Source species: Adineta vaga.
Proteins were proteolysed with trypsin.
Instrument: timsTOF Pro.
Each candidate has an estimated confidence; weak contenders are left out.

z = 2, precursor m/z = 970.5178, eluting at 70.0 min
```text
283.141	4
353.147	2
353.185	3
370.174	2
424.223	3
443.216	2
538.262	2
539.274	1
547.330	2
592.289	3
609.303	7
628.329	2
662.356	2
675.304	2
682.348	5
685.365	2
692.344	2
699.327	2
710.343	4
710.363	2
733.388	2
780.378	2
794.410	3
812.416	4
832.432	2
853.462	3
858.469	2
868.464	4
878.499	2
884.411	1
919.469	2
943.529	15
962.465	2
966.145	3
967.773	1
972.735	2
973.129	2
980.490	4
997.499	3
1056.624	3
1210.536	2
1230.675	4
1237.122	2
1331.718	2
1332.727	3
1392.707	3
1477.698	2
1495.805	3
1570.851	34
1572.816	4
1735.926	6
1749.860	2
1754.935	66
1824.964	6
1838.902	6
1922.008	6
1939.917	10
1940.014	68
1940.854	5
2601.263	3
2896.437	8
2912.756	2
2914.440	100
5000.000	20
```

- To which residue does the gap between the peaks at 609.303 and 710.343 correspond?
  The distance between the peaks is 101.040, which fits the residue mass of threonine (T), 101.048.

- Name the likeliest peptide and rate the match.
  NAPSPAATSSLPIADMVVAK, probability 0.99

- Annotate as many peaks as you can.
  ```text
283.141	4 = b3
353.147	2 = b4-NH3
353.185	3 = internal APSP
370.174	2 = b4
424.223	3 = internal PSPAA
443.216	2 = unassigned
538.262	2 = b6
539.274	1 = unassigned
547.330	2 = y5
592.289	3 = unassigned
609.303	7 = b7
628.329	2 = unassigned
662.356	2 = y6
675.304	2 = unassigned
682.348	5 = a8
685.365	2 = unassigned
692.344	2 = b8-H2O
699.327	2 = unassigned
710.343	4 = b8
710.363	2 = unassigned
733.388	2 = y7
780.378	2 = unassigned
794.410	3 = unassigned
812.416	4 = unassigned
832.432	2 = unassigned
853.462	3 = unassigned
858.469	2 = unassigned
868.464	4 = unassigned
878.499	2 = unassigned
884.411	1 = b10
919.469	2 = unassigned
943.529	15 = y9
962.465	2 = unassigned
966.145	3 = unassigned
967.773	1 = unassigned
972.735	2 = unassigned
973.129	2 = unassigned
980.490	4 = unassigned
997.499	3 = b11
1056.624	3 = y10
1210.536	2 = unassigned
1230.675	4 = y12
1237.122	2 = unassigned
1331.718	2 = y13
1332.727	3 = unassigned
1392.707	3 = unassigned
1477.698	2 = unassigned
1495.805	3 = unassigned
1570.851	34 = y16
1572.816	4 = unassigned
1735.926	6 = unassigned
1749.860	2 = unassigned
1754.935	66 = y18
1824.964	6 = unassigned
1838.902	6 = unassigned
1922.008	6 = unassigned
1939.917	10 = unassigned
1940.014	68 = precursor
1940.854	5 = unassigned
2601.263	3 = unassigned
2896.437	8 = unassigned
2912.756	2 = unassigned
2914.440	100 = unassigned
5000.000	20 = unassigned
```

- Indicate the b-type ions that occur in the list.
  b3, b4, b6, b7, b8, b10 and b11.

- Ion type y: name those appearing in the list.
  y5, y6, y7, y9, y10, y12, y13, y16 and y18.

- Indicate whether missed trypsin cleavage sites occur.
  There are none.